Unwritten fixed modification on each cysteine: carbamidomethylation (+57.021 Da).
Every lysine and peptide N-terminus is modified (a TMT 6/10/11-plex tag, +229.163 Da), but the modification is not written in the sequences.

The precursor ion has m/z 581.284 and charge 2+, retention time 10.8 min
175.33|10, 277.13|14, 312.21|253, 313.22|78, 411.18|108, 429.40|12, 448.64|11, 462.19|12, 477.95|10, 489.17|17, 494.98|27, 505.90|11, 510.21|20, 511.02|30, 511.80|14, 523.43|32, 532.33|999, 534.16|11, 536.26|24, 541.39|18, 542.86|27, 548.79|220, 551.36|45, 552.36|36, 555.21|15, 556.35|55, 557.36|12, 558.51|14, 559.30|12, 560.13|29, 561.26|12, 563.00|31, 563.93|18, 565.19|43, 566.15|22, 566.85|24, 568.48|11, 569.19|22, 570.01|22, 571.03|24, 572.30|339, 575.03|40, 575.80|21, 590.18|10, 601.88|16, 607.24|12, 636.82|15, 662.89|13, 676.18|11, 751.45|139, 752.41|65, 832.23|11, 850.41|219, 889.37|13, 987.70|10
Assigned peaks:
312.21: y2
751.45: y6
411.18: b1
850.41: b5
532.33: parent-H3PO4++
572.30: parent-H2O++
First choice: T[Phospho]PVQDHR (confidence 85%)
Calculated mass: 1160.5542 Da
Backbone bonds with an ion: 2 of 6
From protein: Microtubule-associated protein 1B (Map1b, P14873)
Position in protein: 1629-1635
Organism: Mus musculus
Residues whose order the peaks leave open: P2-D5, H6-R7

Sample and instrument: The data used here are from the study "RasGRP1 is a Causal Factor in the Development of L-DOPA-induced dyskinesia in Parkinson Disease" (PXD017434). organism=Mus musculus. The study asks how striatal RasGRP1 contributes to L-DOPA-induced dyskinesia in a 6-hydroxydopamine lesioned mouse model of Parkinson disease. Striatum from wild type and RasGRP1 knockout mice treated with L-DOPA was analysed by TMT-labelled phosphoproteomics, with both genotypes multiplexed in each plex. Recorded for this sample: material: striatum; treatment: L-DOPA; extract: phosphopeptide enrichment (Fe-NTA). Protease: trypsin. Which instrument and fragmentation? Orbitrap Fusion and CID. The fragment scans are low resolution (about ±0.5 m/z).